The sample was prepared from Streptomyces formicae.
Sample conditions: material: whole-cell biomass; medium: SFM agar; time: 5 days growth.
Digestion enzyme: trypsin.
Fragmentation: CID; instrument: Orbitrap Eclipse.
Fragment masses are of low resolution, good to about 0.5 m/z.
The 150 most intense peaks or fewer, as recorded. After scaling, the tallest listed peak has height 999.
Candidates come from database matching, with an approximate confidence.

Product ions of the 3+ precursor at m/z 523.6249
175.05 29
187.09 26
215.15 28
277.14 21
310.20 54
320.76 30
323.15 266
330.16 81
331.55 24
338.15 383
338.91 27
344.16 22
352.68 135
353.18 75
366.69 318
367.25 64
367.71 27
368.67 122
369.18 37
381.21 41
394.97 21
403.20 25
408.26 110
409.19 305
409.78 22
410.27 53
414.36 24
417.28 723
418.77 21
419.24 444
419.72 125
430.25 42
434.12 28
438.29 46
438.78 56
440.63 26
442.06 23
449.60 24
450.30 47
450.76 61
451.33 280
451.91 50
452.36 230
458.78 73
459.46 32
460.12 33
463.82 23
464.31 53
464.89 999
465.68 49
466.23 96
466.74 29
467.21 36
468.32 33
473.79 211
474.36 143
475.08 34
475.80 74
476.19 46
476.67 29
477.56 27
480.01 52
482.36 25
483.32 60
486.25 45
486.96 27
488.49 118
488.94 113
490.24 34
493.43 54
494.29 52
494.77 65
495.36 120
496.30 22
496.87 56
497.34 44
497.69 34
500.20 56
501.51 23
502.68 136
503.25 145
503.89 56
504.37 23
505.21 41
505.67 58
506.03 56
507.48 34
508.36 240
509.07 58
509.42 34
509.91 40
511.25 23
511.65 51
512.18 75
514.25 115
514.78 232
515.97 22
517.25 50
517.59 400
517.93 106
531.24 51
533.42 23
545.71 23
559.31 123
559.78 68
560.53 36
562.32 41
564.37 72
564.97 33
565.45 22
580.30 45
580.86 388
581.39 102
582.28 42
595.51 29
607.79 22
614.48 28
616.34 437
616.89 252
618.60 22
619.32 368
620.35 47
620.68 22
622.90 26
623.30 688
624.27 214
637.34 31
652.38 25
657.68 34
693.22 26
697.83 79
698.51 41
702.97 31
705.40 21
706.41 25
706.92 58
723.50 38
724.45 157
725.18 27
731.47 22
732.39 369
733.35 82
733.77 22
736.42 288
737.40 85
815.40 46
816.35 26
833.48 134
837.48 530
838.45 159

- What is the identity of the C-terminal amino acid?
  Arginine, i.e. R.

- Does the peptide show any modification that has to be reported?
  Yes, list a TMTpro tag on the N-terminus.

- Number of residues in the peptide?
  11 amino acid residues.

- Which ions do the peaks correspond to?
  y2 at 338.15 | y3 at 409.19 | y4 at 508.36 | y5 at 623.30 | y6 at 736.42 | y6^2+ at 368.67 | y7 at 837.48 | y7^2+ at 419.24 | b2 at 562.32 | b3 at 619.32 | b4 at 732.39 | b5 at 833.48 | b5^2+ at 417.28 | b6^2+ at 473.79 | b8^2+ at 580.86 | b9^2+ at 616.34 | y10-H2O^2+ at 559.31 | b5-H2O^2+ at 408.26 | b6-H2O^2+ at 464.89 | precursor-H2O^3+ at 517.59 | b3 isotope at 620.35 | y5 isotope at 624.27 | b4 isotope at 733.35 | y6 isotope at 737.40 | y7 isotope at 838.45

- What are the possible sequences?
  1) (tmtpro)-EQGITIDVAYR (firm)

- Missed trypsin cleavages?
  Missed cleavages: none.

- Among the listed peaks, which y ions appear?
  y2, y3, y4, y5, y6 and y7.